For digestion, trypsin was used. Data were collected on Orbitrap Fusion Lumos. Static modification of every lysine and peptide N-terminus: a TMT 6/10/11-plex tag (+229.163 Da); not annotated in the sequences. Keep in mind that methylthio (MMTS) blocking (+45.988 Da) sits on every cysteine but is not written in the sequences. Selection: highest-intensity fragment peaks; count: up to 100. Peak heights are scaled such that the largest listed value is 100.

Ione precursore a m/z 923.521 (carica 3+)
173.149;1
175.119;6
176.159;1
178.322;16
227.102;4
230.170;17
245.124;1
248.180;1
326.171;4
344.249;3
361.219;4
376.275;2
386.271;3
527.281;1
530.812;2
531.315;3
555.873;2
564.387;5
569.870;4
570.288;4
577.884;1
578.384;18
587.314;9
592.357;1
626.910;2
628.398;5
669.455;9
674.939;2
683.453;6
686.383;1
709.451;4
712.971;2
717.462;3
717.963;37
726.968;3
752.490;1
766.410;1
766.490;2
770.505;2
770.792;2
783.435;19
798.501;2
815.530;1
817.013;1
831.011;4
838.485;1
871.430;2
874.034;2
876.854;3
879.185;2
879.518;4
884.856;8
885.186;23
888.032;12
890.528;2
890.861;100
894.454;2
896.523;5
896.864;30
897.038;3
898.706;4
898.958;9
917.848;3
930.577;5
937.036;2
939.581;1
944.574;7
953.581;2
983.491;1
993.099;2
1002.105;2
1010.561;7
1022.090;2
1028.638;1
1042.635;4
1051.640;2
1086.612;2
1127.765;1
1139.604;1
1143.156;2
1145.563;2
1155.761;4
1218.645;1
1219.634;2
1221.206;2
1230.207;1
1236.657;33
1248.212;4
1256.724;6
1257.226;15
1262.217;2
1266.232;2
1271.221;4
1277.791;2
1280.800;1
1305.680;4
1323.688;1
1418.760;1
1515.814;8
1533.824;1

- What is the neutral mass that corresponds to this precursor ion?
  2767.541 Da, i.e. (m/z − 1.00728) × 3.

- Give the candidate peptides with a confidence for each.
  {"RLEGLKPLS[Phospho]PENLPVPEVSR": 0.99}

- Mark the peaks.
  y1 (175.119), int PE (227.102), cleaved tag (230.170), y2-NH3 (245.124), int VPE (326.171), y3 (361.219), b1 (386.271), b6-NH3++ (569.870), y5-NH3 (570.288), b6++ (578.384), y5 (587.314), b7++ (626.910), b3 (628.398), b8-NH3++ (674.939), b8++ (683.453), y6 (686.383), b9-H3PO4++ (717.963), y7-NH3 (766.410), b10-H3PO4++ (766.490), a5 (770.505), y7 (783.435), b5 (798.501), b11-H3PO4++ (831.011), b12-H3PO4++ (888.032), precursor-H3PO4+++ (890.861), y8 (896.523), precursor-NH3+++ (917.848), b13-H3PO4++ (944.574), b14-H3PO4++ (993.099), y9 (1010.561), y17-H3PO4++ (1022.090), b15-H3PO4++ (1042.635), y18-H3PO4++ (1086.612), a6 (1127.765), y10 (1139.604), y19-H3PO4++ (1143.156), b6 (1155.761), y11-H2O (1218.645), y11-NH3 (1219.634), y11 (1236.657), y12-H3PO4 (1305.680), y13-H3PO4 (1418.760), y14-H3PO4 (1515.814)

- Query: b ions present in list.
  b1, b3, b5, b6, b7 and b8.

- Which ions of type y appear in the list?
  y1, y3, y5, y6, y7, y8, y9, y10 and y11.

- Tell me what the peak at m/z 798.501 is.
  That peak, m/z 798.501, is b5: the first 5 residues (RLEGL), charge 1+.